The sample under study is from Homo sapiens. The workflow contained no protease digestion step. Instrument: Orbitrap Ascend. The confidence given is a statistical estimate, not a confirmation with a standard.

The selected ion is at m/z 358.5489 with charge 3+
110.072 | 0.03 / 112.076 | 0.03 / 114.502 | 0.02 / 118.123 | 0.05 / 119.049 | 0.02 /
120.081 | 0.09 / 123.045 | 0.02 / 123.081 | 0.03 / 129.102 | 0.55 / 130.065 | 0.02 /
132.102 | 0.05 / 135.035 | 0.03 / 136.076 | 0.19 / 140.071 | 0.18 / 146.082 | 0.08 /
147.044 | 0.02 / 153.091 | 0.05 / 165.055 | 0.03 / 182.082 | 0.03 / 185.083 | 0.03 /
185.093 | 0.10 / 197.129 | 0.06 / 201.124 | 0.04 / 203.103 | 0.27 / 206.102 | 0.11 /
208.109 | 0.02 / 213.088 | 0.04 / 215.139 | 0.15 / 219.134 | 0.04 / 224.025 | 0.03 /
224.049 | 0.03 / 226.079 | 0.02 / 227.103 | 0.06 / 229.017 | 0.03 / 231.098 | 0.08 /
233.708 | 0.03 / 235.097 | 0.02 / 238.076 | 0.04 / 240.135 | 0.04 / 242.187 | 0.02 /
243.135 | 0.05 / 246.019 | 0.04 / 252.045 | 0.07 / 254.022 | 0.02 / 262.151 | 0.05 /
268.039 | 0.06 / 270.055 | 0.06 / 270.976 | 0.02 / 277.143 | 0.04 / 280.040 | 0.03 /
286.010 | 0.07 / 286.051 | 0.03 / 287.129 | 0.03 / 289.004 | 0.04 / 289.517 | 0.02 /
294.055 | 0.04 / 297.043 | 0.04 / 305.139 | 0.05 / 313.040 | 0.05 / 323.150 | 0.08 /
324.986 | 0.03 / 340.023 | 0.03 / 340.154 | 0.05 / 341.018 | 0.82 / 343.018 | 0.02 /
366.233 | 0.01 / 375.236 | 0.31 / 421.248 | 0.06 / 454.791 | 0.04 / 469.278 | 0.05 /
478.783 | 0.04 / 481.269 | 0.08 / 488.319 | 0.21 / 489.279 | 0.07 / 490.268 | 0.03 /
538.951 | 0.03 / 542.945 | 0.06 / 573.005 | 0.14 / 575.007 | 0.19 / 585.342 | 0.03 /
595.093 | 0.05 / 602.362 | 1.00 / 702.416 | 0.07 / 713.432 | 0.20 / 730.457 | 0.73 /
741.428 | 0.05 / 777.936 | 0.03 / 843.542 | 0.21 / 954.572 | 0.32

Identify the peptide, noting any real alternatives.
#1 TELKNLRSL (0.99)

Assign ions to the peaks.
132.102 = y1 | 201.124 = y2-H2O | 203.103 = a2 | 213.088 = b2-H2O | 215.139 = internal-EL-CO | 219.134 = y2 | 231.098 = b2 | 242.187 = internal-LK | 243.135 = internal-EL | 375.236 = y3 | 488.319 = y4 | 585.342 = y5-NH3 | 602.362 = y5 | 713.432 = y6-NH3 | 730.457 = y6 | 843.542 = y7 | 954.572 = y8-H2O

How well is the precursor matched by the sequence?
Calc. m/z 358.5486, error +0.8 ppm.